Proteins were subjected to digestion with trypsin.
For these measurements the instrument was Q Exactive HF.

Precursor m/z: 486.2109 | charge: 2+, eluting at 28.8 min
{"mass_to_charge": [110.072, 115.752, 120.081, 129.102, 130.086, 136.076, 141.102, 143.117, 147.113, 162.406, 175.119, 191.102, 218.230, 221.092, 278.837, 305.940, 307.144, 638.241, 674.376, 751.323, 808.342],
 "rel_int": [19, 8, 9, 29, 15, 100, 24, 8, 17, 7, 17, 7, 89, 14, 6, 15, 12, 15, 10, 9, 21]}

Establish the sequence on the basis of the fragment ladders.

A neutral mass of 970.407 Da follows from the precursor at m/z 486.2109 with charge 2+.

y-ion ladder, read starting at the C-terminus, from H2O plus a proton (19.018):
y1 147.113: +128.095 = K
y2 307.144: +160.031 = C(+57.02)
y(n) 638.241: +331.097 = an unassigned stretch
y(n) 751.323: +113.082 = L/I
y(n) 808.342: +57.019 = G
Subtracting the last y ion from MH+: 163.07 = Y

Reading, N- to C-terminus: YGL<331.097>C(cam)K (unresolved stretches are given as masses). Read L as L or I.

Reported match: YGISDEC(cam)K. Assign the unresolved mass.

331.097 = SDE (calculated 331.102)
The peptide's calculated mass is 970.407 Da.

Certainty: 0.99
Interpreted peaks:
147.11 y1 +K
307.14 y2 +C(cam)
638.24 y5 +SDE
751.32 y6 +I
808.34 y7 +G
221.09 b2 +YG
129.10 y1-H2O
130.09 y1-NH3
136.08 immonium Y